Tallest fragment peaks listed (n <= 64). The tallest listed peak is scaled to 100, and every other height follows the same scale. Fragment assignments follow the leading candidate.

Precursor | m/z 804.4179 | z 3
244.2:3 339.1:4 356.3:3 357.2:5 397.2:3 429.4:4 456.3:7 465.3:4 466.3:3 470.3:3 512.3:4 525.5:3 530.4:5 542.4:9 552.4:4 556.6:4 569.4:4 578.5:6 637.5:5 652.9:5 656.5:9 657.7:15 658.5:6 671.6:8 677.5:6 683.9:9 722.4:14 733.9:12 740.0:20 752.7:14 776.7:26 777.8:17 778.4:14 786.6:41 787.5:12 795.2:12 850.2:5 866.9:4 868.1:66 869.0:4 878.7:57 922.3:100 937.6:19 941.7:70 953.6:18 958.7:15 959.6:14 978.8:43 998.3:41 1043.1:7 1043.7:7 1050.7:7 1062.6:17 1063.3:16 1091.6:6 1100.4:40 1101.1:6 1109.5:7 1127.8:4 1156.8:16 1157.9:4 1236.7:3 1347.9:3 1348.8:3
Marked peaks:
  244.2 y2 +PK
  429.4 y4 +AN
  542.4 y5 +L
  683.9 y12(2+)
  776.7 y15(2+) +GGA
  878.7 y17(2+) +FG
  922.3 y18(2+) +S
  978.8 y19(2+) +L
  1043.1 y20(2+) +E
  1100.4 y21(2+) +N
  733.9 y21(3+)
  1156.8 y22(2+) +I
  456.3 b4
  569.4 b5 +L
  656.5 b6 +S
  866.9 b17(2+)
  552.4 b5-NH3
Peptide: VINELSFGGGAINDTLMHLANPK (high, 90%)
Modifications: none | Molecular formula: C106H171N29O33S | Mass error: +0.2 ppm | Bond coverage: 12 of 22 | Precursor neutral mass: 2410.232 Da | Residues the ladder does not order: F7-G8, G9-A11, I12-M17, A20-N21, P22-K23

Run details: This sample is of Staphylococcus aureus subsp. aureus str. Newman origin. Recorded for this sample: strain: Newman; material: cells; medium: chemically defined medium without methionine; treatment: methionine addition after methionine deprivation; dose: 10 mM methionine. Proteins were digested with trypsin. MS2 resolution: low (0.5 m/z tolerance).